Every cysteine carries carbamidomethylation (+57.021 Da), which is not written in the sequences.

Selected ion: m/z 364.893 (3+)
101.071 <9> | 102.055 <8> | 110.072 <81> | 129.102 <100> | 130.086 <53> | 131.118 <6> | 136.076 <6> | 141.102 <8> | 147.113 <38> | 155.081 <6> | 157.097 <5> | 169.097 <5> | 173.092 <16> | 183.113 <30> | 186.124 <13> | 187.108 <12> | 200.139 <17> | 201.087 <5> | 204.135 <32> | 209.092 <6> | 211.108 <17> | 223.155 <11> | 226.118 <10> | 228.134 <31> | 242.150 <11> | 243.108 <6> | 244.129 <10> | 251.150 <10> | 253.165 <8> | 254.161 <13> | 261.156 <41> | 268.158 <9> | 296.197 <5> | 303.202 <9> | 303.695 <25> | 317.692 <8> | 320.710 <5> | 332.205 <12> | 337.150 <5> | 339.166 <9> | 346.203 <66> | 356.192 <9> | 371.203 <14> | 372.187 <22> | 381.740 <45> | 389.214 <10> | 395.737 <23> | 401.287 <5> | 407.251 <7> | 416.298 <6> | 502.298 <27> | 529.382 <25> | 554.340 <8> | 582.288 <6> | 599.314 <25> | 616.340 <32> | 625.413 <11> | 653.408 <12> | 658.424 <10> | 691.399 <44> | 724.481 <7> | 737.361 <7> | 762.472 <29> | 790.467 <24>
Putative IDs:
- HLRQVGVVGK (almost certain)
Mods: none | Elemental formula: C48H85N17O12 | Backbone bonds with an ion: 8 of 9 | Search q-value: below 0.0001 | Residues whose order the peaks leave open: H1-L2
Labelled peaks: 147.113 y1, 204.135 y2, 303.202 y3, 251.150 b2, 407.251 b3, 268.158 b4^2+, 317.692 b5^2+, 691.399 b6, 346.203 b6^2+, 790.467 b7, 395.737 b7^2+, 129.102 y1-H2O, 130.086 y1-NH3, 186.124 y2-H2O, 187.108 y2-NH3, 223.155 a2, 762.472 a7, 101.071 imm(Q), 110.072 imm(H)

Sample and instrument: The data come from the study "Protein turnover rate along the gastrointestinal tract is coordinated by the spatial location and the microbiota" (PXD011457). The sample comes from Mus musculus. Conditions of this sample: fraction: SAX fraction pH 11. Proteolysis was carried out with trypsin. Fragmentation mode: HCD.